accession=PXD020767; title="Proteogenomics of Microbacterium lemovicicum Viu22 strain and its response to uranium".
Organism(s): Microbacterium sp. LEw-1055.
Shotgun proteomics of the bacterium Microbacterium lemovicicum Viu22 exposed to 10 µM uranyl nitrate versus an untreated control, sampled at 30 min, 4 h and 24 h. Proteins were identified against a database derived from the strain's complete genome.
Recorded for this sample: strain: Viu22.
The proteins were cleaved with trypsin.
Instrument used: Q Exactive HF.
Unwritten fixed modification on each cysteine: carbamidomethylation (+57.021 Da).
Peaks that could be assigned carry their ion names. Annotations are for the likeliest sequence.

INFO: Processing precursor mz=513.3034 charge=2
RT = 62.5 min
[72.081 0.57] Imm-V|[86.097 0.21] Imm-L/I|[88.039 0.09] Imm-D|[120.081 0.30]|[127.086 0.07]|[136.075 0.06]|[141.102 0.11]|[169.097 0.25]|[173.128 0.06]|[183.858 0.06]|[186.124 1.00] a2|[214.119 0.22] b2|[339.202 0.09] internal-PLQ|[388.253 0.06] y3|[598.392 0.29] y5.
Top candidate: NVVDPLQLK [0.90]
Molecular formula: C46H80N12O14 | Precursor mass error: +0.5 ppm | Share of listed intensity explained: 74% | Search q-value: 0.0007 | Stretches of unproven order: N1-V2, V3-D4, P5-L6, Q7-K9